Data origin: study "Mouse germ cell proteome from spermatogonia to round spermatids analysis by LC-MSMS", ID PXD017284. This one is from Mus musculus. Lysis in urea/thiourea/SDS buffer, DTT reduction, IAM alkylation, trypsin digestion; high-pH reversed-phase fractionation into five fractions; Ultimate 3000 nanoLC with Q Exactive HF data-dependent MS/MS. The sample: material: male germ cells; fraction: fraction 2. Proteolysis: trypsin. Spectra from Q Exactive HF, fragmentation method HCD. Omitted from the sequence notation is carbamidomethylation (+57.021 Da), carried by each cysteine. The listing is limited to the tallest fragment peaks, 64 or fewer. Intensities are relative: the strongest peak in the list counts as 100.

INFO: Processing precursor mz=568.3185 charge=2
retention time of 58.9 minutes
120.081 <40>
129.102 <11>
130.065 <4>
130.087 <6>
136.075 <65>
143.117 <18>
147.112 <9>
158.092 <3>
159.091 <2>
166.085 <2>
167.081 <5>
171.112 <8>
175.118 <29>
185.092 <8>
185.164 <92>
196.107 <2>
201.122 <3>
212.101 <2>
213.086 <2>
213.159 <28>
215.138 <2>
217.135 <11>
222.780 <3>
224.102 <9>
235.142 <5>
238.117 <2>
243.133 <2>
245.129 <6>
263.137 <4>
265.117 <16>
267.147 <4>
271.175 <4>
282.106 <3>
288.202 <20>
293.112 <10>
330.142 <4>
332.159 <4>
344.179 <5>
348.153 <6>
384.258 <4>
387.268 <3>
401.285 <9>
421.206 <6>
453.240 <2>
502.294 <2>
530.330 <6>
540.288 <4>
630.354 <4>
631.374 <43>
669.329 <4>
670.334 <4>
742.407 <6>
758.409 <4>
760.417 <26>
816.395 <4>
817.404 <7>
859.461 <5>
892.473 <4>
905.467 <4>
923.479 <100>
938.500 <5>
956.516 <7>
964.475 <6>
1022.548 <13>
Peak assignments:
- 136.075: Y immonium
- 158.092: y1-17
- 175.118: y1
- 185.164: a2
- 213.159: b2
- 215.138: internal-EL-28
- 235.142: internal-VY-28
- 243.133: internal-EL
- 263.137: internal-VY
- 265.117: internal-YE-28
- 271.175: y2-17
- 288.202: y2
- 293.112: internal-YE
- 344.179: internal-TEL
- 384.258: y3-17
- 401.285: y3
- 453.240: y7-18^2
- 530.330: y4
- 631.374: y5
- 742.407: y6-18
- 760.417: y6
- 905.467: y7-18
- 923.479: y7
- 1022.548: y8
Likeliest peptide: LVYETELLR
Confidence: 0.99
Next best: none found
Chemical formula: C52H86N12O16 | Mass error: -5.3 ppm | Explained intensity: 67% | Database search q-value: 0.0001 | From protein: Golgb1 protein (Golgb1, B2RWW2) | Protein positions: 3002-3010 | Organism: Mus musculus